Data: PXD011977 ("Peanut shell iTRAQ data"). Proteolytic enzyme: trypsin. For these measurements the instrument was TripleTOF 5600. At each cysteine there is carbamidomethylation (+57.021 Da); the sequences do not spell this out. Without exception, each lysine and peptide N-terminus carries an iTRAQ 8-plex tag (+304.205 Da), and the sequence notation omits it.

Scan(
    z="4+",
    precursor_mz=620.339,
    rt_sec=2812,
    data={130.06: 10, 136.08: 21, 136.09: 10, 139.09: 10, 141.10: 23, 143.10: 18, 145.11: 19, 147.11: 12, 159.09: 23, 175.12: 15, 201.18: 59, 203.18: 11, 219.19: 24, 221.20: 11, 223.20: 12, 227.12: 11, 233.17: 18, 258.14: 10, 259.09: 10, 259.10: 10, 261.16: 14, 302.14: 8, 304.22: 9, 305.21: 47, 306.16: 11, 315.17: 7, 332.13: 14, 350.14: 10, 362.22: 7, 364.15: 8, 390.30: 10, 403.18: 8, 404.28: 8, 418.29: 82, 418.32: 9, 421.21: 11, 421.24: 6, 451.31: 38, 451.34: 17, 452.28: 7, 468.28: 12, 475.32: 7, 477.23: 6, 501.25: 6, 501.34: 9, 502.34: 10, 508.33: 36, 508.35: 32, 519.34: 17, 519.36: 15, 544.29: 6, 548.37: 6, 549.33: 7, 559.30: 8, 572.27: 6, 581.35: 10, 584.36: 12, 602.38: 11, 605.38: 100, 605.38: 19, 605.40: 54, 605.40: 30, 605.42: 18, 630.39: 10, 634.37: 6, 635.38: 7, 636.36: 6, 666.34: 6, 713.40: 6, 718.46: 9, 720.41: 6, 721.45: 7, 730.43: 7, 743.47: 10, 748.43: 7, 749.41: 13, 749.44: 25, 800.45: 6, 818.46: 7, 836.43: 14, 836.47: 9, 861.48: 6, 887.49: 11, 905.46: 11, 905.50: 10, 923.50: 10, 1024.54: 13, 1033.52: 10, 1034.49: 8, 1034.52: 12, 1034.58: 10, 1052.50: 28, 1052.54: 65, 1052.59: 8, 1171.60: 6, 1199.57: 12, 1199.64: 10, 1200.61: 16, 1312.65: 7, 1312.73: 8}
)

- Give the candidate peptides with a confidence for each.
  1. LTTESSEFLFSDVIPGK 99%

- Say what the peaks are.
  302.14: internal SDV, 305.21: whole tag, 390.30: a1, 418.29: b1, 451.31: y1, 477.23: internal SEFL, 501.34: b2-H2O, 508.33: y2, 519.34: b2, 602.38: b3-H2O, 605.40: y3, 749.44: b4, 818.46: b5-H2O, 836.47: b5, 905.50: b6-H2O, 923.50: b6, 1024.54: a7, 1034.52: b7-H2O, 1052.54: b7

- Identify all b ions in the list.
  b1, b2, b4, b5, b6 and b7.

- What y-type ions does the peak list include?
  y1, y2 and y3.